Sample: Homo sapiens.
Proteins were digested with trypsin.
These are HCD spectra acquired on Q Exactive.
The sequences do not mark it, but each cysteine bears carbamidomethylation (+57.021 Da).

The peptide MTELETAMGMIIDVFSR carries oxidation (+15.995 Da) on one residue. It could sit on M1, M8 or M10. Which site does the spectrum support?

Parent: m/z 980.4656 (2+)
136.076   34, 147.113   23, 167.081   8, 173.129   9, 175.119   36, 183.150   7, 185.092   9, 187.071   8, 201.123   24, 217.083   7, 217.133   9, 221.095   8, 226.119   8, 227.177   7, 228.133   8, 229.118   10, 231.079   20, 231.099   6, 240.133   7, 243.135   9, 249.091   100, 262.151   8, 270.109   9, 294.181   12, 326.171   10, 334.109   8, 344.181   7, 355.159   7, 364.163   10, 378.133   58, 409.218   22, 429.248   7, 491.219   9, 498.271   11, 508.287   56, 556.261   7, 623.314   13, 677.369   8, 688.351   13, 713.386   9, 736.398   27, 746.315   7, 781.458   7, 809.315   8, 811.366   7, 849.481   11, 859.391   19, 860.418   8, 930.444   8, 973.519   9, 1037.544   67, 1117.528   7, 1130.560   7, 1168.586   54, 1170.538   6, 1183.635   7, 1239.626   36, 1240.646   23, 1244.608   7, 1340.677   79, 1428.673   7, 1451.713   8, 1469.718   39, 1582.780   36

Modified at M1: M[Oxidation]TELETAMGMIIDVFSR. Modification at M1 explains b2 at 249.091, b3 at 378.133 and y12 at 1340.677; modification at M8 does not. Compatible with b2 at 249.091, y9 at 1037.544 and y12 at 1340.677: M1. Not compatible: M10.

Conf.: very strong, 99%
Labelled peaks:
175.119	y1
185.092	b2-CH4SO
201.123	ID-CO internal
221.095	a2
227.177	II internal
229.118	ID internal
231.079	b2-H2O
231.099	TE internal
243.135	EL internal
249.091	b2
262.151	y2
326.171	TEL-H2O internal
344.181	TEL internal
378.133	b3
409.218	y3
491.219	b4
508.287	y4
556.261	b5-CH4SO
623.314	y5
736.398	y6
849.481	y7
859.391	b8-CH4SO
1037.544	y9
1168.586	y10
1239.626	y11
1340.677	y12
1451.713	y13-H2O
1469.718	y13